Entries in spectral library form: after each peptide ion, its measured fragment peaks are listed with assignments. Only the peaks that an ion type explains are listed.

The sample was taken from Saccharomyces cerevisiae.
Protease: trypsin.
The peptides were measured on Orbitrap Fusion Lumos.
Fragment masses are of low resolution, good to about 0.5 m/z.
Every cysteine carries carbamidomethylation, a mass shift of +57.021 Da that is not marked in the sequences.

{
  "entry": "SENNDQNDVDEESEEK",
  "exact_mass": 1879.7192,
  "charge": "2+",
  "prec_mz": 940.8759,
  "mz_values": [189.10, 217.08, 258.14, 276.22, 387.23, 492.16, 543.12, 621.36, 732.37, 733.22, 750.29, 751.11, 865.31, 866.46, 964.49, 965.41, 1079.44, 1080.43, 1193.50, 1304.58],
  "intensity_values": [39, 58, 52, 55, 35, 100, 21, 48, 21, 23, 34, 21, 96, 25, 50, 23, 51, 25, 53, 22],
  "ion": ["a2+", "b2+", "y2-H2O+", "y2+", "y3-H2O+", "y4+", "b5-NH3+", "y5+", "y6-H2O+", "y6-NH3+", "y6+", "y6+ isotope", "y7+", "y7+ isotope", "y8+", "y8+ isotope", "y9+", "y9+ isotope", "y10+", "y11-NH3+"]
}
Estimated confidence: 99%